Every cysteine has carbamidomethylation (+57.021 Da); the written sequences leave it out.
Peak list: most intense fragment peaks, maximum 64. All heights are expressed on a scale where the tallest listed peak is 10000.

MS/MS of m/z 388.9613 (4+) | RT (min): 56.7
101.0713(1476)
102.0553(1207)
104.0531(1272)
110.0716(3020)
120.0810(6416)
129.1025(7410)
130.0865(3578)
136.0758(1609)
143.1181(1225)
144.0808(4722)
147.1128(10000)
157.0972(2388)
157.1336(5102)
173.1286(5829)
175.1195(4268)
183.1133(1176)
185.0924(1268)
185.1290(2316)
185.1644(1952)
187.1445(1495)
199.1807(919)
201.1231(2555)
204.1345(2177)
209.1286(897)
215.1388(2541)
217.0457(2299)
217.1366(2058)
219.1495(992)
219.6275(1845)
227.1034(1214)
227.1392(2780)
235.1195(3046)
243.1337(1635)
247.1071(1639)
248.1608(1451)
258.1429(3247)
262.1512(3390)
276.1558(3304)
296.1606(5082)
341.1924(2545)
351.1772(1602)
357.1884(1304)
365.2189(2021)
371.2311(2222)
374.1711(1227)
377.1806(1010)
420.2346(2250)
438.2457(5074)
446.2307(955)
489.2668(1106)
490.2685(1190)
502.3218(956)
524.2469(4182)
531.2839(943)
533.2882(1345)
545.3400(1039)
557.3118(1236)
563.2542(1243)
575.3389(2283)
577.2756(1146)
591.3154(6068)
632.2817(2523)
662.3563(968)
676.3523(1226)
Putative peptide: SPSRPFQTTIPHGK (high)
Mods: none
Calculated monoisotopic mass: 1551.8158 Da
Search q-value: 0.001
Source protein: Syntaxin-binding protein 5-like (STXBP5L, Q9Y2K9)
Position in protein: 281-294
Peak labels:
- 147.1128: y1
- 129.1025: y1-H2O
- 120.0810: imm F
- 438.2457: y4
- 130.0865: y1-NH3
- 110.0716: imm H
- 341.1924: y3
- 157.0972: a2
- 420.2346: y4-H2O
- 204.1345: y2
- 219.6275: y4++
- 101.0713: imm Q
- 185.0924: b2
- 676.3523: y12-NH3++
- 489.2668: y13+++
- 377.1806: int FQT

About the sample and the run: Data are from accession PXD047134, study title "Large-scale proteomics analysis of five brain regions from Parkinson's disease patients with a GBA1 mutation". Sample origin: Homo sapiens. Conditions of this sample: material: brain tissue; clinical group: idiopathic Parkinson's disease. Digestion enzyme: trypsin. The spectra come from Q Exactive HF, and fragmentation was by HCD.